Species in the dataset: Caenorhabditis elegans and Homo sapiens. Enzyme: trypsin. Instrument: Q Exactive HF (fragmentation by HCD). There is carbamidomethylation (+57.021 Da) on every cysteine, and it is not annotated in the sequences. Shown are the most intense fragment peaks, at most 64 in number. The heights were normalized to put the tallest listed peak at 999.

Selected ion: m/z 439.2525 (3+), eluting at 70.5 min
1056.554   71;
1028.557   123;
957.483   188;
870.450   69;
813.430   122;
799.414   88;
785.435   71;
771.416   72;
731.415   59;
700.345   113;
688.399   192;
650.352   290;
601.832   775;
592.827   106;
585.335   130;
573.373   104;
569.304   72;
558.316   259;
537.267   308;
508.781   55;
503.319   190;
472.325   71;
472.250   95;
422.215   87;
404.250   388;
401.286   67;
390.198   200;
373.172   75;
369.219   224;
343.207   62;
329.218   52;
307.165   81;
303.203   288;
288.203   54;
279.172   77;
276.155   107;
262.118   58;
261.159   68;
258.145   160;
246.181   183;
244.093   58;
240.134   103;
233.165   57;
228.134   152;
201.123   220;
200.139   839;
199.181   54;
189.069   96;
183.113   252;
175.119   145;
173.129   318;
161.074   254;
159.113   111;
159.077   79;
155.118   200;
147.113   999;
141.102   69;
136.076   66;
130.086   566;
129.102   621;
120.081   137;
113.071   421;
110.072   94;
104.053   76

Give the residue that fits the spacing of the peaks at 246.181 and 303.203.
With a residue mass of 57.021, glycine (G) matches the gap of 57.022.

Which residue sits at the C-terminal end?
Lysine (K)

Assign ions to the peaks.
y1 +K at 147.113; y2 +V at 246.181; y3 +G at 303.203; y4 +T at 404.250; y5 +V at 503.319; y7 +PM at 731.415; y9 2+ +RE at 508.781; y10 2+ +V at 558.316; y11 2+ +S at 601.832; b2 +LS at 201.123; b5 +VRE at 585.335; b7 +PM at 813.430; y1-H2O at 129.102; y1-NH3 at 130.086; y8-NH3 2+ at 422.215; y11-H2O 2+ at 592.827; b2-H2O at 183.113; a2 at 173.129; a7 at 785.435; TG internal at 159.077; VTG-H2O internal at 240.134; VTG internal at 258.145; SVR internal at 343.207; SVRE internal at 472.250; Imm-M at 104.053

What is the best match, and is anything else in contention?
LSVREPMVTGVK
Match probability: 99%
Not ruled out: none found

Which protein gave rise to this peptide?
ATP synthase subunit alpha, mitochondrial (atp-1, Q9XXK1, Caenorhabditis elegans), residues 168 to 179.

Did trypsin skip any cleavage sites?
Missed cleavage count: 1; located after R4.

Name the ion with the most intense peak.
Peak at m/z 147.113, assigned y1: the last residue (K), charge 1+.

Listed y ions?
y1, y2, y3, y4, y5, y7, y9, y10 and y11.